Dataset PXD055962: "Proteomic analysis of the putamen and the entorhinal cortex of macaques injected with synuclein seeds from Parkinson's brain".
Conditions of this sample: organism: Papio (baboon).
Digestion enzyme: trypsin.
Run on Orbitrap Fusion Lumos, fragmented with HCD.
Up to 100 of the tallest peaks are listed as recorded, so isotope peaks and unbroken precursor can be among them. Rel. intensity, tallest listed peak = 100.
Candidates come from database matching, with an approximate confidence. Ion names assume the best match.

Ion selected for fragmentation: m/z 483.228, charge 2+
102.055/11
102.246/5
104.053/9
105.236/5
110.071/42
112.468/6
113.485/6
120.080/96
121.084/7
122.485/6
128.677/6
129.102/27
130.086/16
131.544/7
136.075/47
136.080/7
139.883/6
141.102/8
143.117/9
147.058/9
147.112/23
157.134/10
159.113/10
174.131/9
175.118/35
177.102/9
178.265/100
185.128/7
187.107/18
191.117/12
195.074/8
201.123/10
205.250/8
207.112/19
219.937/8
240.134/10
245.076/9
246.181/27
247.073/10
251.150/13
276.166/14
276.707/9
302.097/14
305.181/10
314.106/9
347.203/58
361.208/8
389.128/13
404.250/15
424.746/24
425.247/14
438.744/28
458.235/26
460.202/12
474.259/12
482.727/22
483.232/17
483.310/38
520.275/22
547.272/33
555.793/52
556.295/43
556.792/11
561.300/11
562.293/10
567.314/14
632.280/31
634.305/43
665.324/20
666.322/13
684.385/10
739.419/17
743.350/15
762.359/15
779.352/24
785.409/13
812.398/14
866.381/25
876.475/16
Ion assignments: 120.080 immonium F, 175.118 y1, 632.280 y5, 458.235 y4, 866.381 y7, 779.352 y6, 187.107 b2, 159.113 a2, 121.084 immonium F isotope
Best match: VSFC[Propionamide]APDR 70%
Observed mass: 964.441 Da